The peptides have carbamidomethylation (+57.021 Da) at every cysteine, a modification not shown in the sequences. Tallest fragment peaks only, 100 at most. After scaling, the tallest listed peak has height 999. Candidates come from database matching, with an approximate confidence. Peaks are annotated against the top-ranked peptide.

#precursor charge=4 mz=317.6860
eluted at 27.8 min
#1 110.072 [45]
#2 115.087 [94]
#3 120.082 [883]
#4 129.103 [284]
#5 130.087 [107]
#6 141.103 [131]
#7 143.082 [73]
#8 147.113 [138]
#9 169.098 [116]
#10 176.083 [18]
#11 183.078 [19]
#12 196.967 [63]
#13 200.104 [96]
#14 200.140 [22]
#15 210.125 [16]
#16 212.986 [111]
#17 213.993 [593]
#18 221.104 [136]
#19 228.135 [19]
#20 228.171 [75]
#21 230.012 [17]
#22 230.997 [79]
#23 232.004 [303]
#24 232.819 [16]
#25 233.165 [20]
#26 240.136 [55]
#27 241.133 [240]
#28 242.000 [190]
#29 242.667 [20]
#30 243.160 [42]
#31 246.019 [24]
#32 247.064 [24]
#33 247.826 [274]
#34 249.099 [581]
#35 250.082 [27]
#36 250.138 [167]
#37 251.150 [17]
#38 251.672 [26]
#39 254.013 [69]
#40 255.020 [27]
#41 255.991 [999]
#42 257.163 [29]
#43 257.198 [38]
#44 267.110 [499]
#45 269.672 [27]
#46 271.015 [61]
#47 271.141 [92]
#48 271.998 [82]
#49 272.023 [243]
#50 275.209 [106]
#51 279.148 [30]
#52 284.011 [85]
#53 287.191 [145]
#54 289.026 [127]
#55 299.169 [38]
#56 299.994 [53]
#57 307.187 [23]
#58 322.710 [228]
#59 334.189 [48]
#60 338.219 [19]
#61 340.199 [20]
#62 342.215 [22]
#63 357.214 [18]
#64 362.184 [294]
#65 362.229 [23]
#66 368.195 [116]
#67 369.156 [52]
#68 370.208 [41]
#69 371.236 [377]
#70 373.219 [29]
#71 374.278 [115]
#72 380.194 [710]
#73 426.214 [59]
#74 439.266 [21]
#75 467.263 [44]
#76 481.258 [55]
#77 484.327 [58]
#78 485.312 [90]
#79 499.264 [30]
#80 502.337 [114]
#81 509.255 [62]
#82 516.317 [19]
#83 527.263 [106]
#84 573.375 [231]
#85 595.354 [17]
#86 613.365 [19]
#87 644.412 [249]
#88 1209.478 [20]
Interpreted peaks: 147.11 (y1+); 275.21 (y2+); 374.28 (y3+); 502.34 (y4+); 251.67 (y4++); 573.38 (y5+); 287.19 (y5++); 644.41 (y6+); 322.71 (y6++); 371.24 (y7++); 247.83 (y7+++); 267.11 (b2+); 380.19 (b3+); 527.26 (b4+); 129.10 (y1-H2O+); 130.09 (y1-NH3+); 257.20 (y2-H2O+); 484.33 (y4-H2O+); 485.31 (y4-NH3+); 243.16 (y4-NH3++); 249.10 (b2-H2O+); 362.18 (b3-H2O+); 509.26 (b4-H2O+); 115.09 (int. AA-CO); 141.10 (int. PA-CO); 143.08 (int. AA); 169.10 (int. PA); 200.10 (int. AQ); 200.14 (int. QV-CO); 228.14 (int. QV); 228.17 (int. VK); 240.14 (int. PAA); 251.15 (int. HL); 271.14 (int. AAQ); 368.20 (int. PAAQ); 370.21 (int. AAQV); 467.26 (int. PAAQV); 110.07 (imm. H); 120.08 (imm. F)
Peptide call: EHLFPAAQVKK
Reliability: 0.99
Modified residues: none; Theoretical neutral mass: 1266.7085 Da; Share of listed intensity explained: 60%; Protein match: Short-chain specific acyl-CoA dehydrogenase, mitochondrial (ACADS, P16219); Protein positions: 63-73; Species: Homo sapiens; Neutral mass: 1266.715 Da

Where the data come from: Sample: Homo sapiens. Cleavage enzyme: trypsin. Fragmentation mode: HCD.